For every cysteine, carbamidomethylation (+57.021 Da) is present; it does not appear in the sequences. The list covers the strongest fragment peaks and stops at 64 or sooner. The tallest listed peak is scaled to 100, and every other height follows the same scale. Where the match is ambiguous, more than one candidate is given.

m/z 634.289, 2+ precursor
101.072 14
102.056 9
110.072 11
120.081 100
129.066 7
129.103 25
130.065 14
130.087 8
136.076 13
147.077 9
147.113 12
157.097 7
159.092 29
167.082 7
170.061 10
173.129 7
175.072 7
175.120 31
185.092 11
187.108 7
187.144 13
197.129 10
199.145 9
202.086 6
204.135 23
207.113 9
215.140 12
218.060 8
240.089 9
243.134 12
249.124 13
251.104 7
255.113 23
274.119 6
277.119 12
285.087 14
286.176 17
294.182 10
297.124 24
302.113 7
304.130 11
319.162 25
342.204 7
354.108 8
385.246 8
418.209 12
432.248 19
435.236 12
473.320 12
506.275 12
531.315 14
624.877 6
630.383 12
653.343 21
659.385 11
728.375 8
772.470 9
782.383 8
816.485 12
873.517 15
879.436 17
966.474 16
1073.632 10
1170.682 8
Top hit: WDSPEFAPYR
ID confidence: 99%
Close rivals: n/a
Molecular formula: C60H78N14O17
Backbone bonds with an ion: 7 of 9
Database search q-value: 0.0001
From protein: Enolase-phosphatase E1 (utr4, Q7SBS7)
Residues: 41-50
Species: Neurospora crassa
Precursor neutral mass: 1266.563 Da
Order not fixed by the main ion series: W1-D2, P8-Y9
Ions assigned: y1 (175.120) | y3 (435.236) | y4 (506.275) | y5 (653.343) | y6 (782.383) | y7 (879.436) | y8 (966.474) | b2 (302.113) | y3-NH3 (418.209) | a2 (274.119) | imm(E) (102.056) | imm(F) (120.081) | imm(Y) (136.076) | imm(W) (159.092)

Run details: Species of origin: Neurospora crassa. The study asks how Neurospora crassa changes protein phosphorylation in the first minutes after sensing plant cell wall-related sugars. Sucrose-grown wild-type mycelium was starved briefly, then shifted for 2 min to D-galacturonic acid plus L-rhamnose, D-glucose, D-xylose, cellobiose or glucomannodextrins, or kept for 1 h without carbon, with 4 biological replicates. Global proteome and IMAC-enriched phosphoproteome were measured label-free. Sample conditions: strain: FGSC 2489; genotype: wild type; medium: Vogel's salts, pre-grown on 2% sucrose; treatment: cellobiose; dose: 0.5%; time: 2 minute. Proteolytic enzyme: trypsin. Instrument: Q Exactive.